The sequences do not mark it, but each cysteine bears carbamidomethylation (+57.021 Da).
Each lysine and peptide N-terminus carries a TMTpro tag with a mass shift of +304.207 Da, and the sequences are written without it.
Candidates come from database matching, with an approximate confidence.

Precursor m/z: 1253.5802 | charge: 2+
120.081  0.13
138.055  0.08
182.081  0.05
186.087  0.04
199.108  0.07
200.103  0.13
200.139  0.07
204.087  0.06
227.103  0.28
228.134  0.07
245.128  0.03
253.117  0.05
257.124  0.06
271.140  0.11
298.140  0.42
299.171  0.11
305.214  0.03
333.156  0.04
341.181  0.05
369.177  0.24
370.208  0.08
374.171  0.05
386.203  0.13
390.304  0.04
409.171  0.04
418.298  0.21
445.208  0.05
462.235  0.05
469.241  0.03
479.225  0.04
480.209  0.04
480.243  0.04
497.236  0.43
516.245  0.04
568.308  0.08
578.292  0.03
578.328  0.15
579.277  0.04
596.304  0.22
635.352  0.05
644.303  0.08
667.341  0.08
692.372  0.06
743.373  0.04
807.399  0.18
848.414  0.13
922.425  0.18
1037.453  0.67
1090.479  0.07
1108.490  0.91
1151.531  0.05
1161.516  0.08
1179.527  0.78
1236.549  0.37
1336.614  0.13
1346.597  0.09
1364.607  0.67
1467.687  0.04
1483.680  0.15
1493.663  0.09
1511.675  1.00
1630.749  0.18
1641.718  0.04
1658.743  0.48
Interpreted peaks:
1511.675 b12
1108.490 b8
1179.527 b9
1364.607 b11
1037.453 b7
1658.743 b13
497.236 internal PEAAQ
298.140 internal PEA
1236.549 b10
227.103 internal PE
369.177 internal PEAA
596.304 internal PEAAQV
418.298 b1
807.399 b5
922.425 b6
1630.749 a13
578.328 b2
1483.680 a12
1336.614 a11
200.103 internal AQ
848.414 y8
120.081 F immonium
299.171 internal AQV
271.140 internal AAQ
1493.663 b12-H2O
1346.597 b11-H2O
370.208 internal AAQV
1161.516 b9-H2O
199.108 internal PE-CO
200.139 internal QV-CO
228.134 internal QV
1090.479 b8-H2O
257.124 internal AGQ
692.372 b4
1151.531 a9
182.081 y1
253.117 y2
374.171 internal FPE
635.352 b3
462.235 y4-H2O
445.208 internal FPEA
186.087 internal GQ
390.304 a1
1641.718 b13-NH3
333.156 internal GQF
480.243 y4
245.128 internal FP
305.214 cleaved tag
Proposed sequence: LCGGDDDAAGQFFPEAAQVAY - very high
Molecular formula: C104[13C]7H161N25[15N]2O37S
Precursor mass error: +0.6 ppm
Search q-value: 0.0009
Measured neutral mass: 2505.146 Da
Peptide ends: one end was not made by the enzyme
Residues the ladder does not order: P14-A17, Q18-V19

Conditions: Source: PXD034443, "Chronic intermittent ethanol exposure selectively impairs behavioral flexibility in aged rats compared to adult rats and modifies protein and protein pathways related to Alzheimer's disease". Species: Rattus norvegicus. Conditions of this sample: material: hippocampus; time: aged (70 weeks old at start); tmt mix: ethanol gavage and water gavage rats; fraction: 15. The digesting enzyme was trypsin. Mass spectrometer: Q Exactive HF.